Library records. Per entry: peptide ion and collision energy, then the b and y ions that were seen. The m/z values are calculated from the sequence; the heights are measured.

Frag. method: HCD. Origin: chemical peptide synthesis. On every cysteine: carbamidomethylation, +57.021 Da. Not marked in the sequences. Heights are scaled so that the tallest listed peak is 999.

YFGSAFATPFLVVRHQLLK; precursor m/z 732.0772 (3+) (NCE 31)
311.139 340 b2
368.160 120 b3
455.193 30 b4
526.230 20 b5
638.398 20 y5
725.948 370 y12^2
761.467 220 y13^2
835.001 310 y14^2
870.520 190 y15^2
914.036 150 y16^2
942.546 999 y17^2
1016.081 140 y18^2
1450.889 180 y12
1521.926 20 y13

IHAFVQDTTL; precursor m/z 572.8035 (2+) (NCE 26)
132.102 513 y1
233.150 999 y2
251.150 432 b2
284.666 54 b5^2
322.187 243 b3
334.197 54 y3
348.695 108 b6^2
406.208 108 b7^2
456.732 270 b8^2
469.256 189 b4
568.324 540 b5
577.283 81 y5
696.383 432 b6
811.410 486 b7
894.457 540 y8
912.457 675 b8
1013.505 351 b9

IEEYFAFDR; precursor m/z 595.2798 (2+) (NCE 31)
175.119 160 y1
243.134 539 b2
290.146 40 y2
328.164 10 y5^2
372.177 180 b3
437.214 160 y3
508.251 350 y4
535.240 20 b4
655.320 480 y5
818.383 490 y6
947.426 999 y7
1076.468 370 y8

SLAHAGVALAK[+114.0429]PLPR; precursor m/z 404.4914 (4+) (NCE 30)
175.119 60 y1
201.123 40 b2
241.658 90 y4^2
272.172 220 y2
354.195 20 b8^2
362.727 50 y5^2
385.256 60 y3
398.245 20 y6^2
409.219 30 b4
480.257 50 b5
482.309 999 y4
537.278 90 b6
636.346 160 b7
707.383 230 b8
724.446 30 y5
795.484 40 y6
820.468 60 b9
891.505 20 b10
908.568 20 y7

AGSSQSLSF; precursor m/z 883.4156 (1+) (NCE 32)
129.066 140 b2
216.098 999 b3
253.118 320 y2
303.130 609 b4
366.202 60 y3
431.188 260 b5
518.221 290 b6
631.305 140 b7
718.337 70 b8

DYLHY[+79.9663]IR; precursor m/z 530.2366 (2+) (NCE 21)
175.119 80 y1
279.098 579 b2
288.203 90 y2
334.649 639 y4^2
391.191 899 y5^2
392.182 160 b3
472.723 659 y6^2
529.241 250 b4
531.233 599 y3
668.292 999 y4
772.270 80 b5
781.376 270 y5
885.354 80 b6

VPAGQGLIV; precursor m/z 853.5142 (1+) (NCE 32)
197.128 170 b2
231.170 50 y2
268.166 80 b3
325.187 110 b4
453.246 440 b5
510.267 340 b6
529.334 40 y5
586.356 50 y6
623.351 999 b7
657.393 30 y7
736.435 749 b8
754.446 460 y8

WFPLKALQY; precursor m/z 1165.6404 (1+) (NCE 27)
334.155 150 b2
431.208 80 b3
544.292 100 b4
622.356 280 y5
672.387 90 b5
743.424 609 b6
832.493 999 y7
856.508 609 b7
979.561 90 y8
984.567 470 b8

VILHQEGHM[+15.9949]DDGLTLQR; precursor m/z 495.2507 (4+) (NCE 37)
175.119 340 y1
208.634 20 y3^2
213.160 290 b2
259.158 50 y4^2
303.178 739 y2
416.262 799 y3
457.746 120 b8^2
463.303 50 b4
517.309 999 y4
531.263 20 b9^2
551.586 20 y14^3
588.777 80 b10^2
591.361 50 b5
630.393 30 y5
646.290 140 b11^2
674.801 290 b12^2
687.415 130 y6
720.404 50 b6
731.343 20 b13^2
777.425 50 b7
802.442 50 y7
914.484 60 b8
917.469 80 y8

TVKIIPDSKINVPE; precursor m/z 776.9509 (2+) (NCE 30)
148.060 20 y1
201.123 70 b2
245.113 999 y2
329.218 160 b3
344.182 40 y3
442.302 559 b4
555.386 350 b5
605.364 30 b11^2
654.898 40 b12^2
676.893 70 y12^2
726.427 50 y13^2
767.466 30 b7
786.436 30 y7
982.593 10 b9
998.515 260 y9
1095.677 10 b10
1111.599 70 y10
1209.720 20 b11
1224.683 20 y11
1308.789 150 b12
1352.778 10 y12